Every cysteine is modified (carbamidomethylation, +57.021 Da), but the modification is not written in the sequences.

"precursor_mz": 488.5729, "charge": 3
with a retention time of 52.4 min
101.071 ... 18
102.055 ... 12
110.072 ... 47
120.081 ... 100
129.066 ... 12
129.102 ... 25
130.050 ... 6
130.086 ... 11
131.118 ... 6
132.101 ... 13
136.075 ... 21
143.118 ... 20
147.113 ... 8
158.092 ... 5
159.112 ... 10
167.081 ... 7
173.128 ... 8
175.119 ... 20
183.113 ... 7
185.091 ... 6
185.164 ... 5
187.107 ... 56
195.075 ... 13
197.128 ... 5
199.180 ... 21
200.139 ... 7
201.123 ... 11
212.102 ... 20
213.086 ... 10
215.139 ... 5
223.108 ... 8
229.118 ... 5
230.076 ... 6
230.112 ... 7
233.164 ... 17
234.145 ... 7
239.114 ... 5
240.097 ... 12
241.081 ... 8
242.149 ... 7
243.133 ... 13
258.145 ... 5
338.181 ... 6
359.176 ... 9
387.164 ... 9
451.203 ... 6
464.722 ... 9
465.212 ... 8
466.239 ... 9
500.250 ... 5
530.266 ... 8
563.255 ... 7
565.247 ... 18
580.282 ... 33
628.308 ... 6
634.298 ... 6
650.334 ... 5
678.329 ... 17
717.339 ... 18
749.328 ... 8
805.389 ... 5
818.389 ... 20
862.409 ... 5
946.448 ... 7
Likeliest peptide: QEFLQTHNQYR
Certainty: secure
Close rivals: none found
Mass error: +1.1 ppm
Explained intensity: 50%
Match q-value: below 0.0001
Fragment ions: y1+ 175.119; y2+ 338.181; y3+ 466.239; y4+ 580.282; y5+ 717.339; y5++ 359.176; y6+ 818.389; y7+ 946.448; y8++ 530.266; y1-NH3+ 158.092; y4-NH3+ 563.255; y7-H2O++ 464.722; y7-NH3++ 465.212; b2-H2O+ 240.097; b2-NH3+ 241.081; b3-H2O+ 387.164; b4-H2O+ 500.250; b5-H2O+ 628.308; a1+ 101.071; a2+ 230.112; internal TH 239.114; internal LQ 242.149; imm(E) 102.055; imm(H) 110.072; imm(F) 120.081; imm(Y) 136.075

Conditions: Taxon: Danio rerio. Conditions of this sample: material: whole larvae; time: 6 days post fertilization. Digestion: trypsin. The instrument used was Q Exactive.